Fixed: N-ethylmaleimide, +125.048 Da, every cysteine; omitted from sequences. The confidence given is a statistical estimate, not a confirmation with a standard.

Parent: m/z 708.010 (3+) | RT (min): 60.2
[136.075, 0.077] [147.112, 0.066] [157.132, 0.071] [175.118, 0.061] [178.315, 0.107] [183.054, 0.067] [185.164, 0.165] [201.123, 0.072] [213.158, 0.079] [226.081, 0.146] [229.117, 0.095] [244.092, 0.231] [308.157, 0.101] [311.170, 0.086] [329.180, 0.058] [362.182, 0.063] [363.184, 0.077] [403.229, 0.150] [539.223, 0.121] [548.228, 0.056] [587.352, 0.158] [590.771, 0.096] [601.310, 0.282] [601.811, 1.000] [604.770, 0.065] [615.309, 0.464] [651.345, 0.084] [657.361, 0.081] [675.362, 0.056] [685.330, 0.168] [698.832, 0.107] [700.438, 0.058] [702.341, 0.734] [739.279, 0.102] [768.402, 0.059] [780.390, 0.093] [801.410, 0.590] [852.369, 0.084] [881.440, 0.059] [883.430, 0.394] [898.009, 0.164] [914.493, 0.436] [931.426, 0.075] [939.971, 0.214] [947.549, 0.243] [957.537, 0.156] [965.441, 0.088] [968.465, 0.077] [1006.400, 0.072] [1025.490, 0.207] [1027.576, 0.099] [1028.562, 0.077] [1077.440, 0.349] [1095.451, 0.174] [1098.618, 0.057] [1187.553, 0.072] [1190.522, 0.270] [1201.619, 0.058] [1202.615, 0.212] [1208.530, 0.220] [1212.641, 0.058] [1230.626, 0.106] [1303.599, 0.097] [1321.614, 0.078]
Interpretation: ENIDDWHNAIIVSPDAGGAK (confidence 99%)
Modifications: none | Elemental formula: C92H140N26O32 | Matched intensity: 56% | Cleavages seen: 12 of 19 | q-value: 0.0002 | Precursor neutral mass: 2121.008 Da | Order not fixed by the main ion series: E1-N2, H7-N8, P14-D15, A16-A19
Peak identities:
- y1, 147.112
- int. IV-CO, 185.164
- y2-NH3, 201.123
- int. IV, 213.158
- b2-H2O, 226.081
- int. ID, 229.117
- b2, 244.092
- y7²⁺, 308.157
- a3, 329.180
- y5, 403.229
- b9-H2O²⁺, 539.223
- b9²⁺, 548.228
- b10²⁺, 604.770
- y7, 615.309
- y14²⁺, 675.362
- y8, 702.341
- y15²⁺, 768.402
- y9, 801.410
- y17²⁺, 883.430
- y10, 914.493
- y18²⁺, 939.971
- b8-H2O, 1006.400
- y11, 1027.576
- b9-H2O, 1077.440
- b9, 1095.451
- y12, 1098.618
- b10-H2O, 1190.522
- b10, 1208.530
- b11-H2O, 1303.599
- b11, 1321.614
Apparently also in the isolation window: LADSAEQLGLLER/2 at m/z 707.88, with y1 175.118, y5 587.352, y6 700.438, y8 957.537, y11 1230.626

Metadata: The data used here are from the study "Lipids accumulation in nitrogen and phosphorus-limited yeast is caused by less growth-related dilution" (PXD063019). Species in the dataset: Yarrowia lipolytica and Rhodotorula toruloides. Sample conditions: strain: IFO0880; material: cells; method: label-free data-dependent acquisition, Orbitrap Fusion Lumos. Digestion enzyme: trypsin. Note that fragmentation was by HCD.